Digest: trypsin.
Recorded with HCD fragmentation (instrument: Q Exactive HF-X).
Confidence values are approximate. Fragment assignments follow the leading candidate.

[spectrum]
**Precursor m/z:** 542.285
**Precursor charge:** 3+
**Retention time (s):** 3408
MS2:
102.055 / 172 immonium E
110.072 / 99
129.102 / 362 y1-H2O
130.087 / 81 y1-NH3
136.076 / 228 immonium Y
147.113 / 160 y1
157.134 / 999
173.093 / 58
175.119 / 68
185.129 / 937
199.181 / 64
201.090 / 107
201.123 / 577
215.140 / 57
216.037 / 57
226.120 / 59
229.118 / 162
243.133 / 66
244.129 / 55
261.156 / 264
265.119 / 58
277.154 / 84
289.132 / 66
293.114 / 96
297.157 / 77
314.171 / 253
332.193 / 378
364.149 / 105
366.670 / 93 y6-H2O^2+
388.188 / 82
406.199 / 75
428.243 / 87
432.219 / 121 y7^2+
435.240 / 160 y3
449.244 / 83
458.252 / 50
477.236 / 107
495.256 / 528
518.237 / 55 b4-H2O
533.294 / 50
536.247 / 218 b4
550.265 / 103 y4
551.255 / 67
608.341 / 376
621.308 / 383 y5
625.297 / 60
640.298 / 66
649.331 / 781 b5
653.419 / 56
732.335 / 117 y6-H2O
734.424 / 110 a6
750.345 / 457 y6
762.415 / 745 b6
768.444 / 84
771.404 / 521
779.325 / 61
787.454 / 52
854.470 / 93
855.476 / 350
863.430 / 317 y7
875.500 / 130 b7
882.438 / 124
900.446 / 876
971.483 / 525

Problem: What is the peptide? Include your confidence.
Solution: RYESLLLEADC[Carbamidomethyl]KK 99%
Probable second peptide in the scan: LAEYLYANK, charge 2, m/z 542.79; its peaks: 185.129 -> b2, 261.156 -> y2, 314.171 -> b3, 332.193 -> y3, 477.236 -> b4, 495.256 -> y4, 608.341 -> y5, 771.404 -> y6, 900.446 -> y7, 971.483 -> y8